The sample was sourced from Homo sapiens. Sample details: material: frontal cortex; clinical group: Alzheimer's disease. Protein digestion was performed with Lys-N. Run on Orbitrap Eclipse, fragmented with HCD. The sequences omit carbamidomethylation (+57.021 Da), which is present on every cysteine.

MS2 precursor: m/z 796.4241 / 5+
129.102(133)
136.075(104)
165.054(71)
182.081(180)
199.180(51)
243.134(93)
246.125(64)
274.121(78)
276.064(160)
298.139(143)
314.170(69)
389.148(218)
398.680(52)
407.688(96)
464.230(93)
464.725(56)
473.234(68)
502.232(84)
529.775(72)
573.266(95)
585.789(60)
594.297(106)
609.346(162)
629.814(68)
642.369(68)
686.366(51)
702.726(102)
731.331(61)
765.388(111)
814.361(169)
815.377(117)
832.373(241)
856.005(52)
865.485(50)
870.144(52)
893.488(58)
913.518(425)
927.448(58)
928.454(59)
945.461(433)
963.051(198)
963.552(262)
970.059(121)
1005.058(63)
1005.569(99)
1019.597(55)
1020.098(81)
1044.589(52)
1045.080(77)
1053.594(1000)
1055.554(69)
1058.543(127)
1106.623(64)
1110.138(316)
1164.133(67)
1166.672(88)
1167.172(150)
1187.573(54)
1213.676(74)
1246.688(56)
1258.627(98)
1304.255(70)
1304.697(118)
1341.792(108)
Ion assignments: y1 182.081 | y10 1213.676 | y11 1341.792 | y17(2+) 1005.058 | y18(2+) 1053.594 | y18(3+) 702.726 | y19(2+) 1110.138 | y20(2+) 1166.672 | y21(2+) 1246.688 | b6 573.266 | b8 731.331 | b9 832.373 | b10 945.461 | b10(2+) 473.234 | b11 1058.543 | b11(2+) 529.775 | b12 1187.573 | b12(2+) 594.297 | b13 1258.627 | b13(2+) 629.814 | b14(2+) 686.366 | y18-H2O(2+) 1044.589 | y18-NH3(2+) 1045.080 | b9-H2O 814.361 | b9-H2O(2+) 407.688 | b10-H2O 927.448 | b10-H2O(2+) 464.230 | b10-NH3(2+) 464.725 | b12-NH3(2+) 585.789 | b16-NH3(2+) 815.377 | int. LE 243.134 | int. CI-CO 246.125 | int. CI 274.121 | int. DC 276.064 | int. LEA 314.170 | int. LDC 389.148 | int. LDCI 502.232 | imm. Y 136.075 | b10-H2O+i 928.454 | y17(2+)+i 1005.569 | y20(2+)+i 1167.172
Top hit: KDGNASGTTLLEALDCILPPTRPTDKPLRLPLQDVY
Conf.: strong, 90%
PTMs: only the fixed ones
Error: -2.3 ppm
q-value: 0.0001
Order taken from the database: K1-S6, G7-T8, P20-D25, P27-V35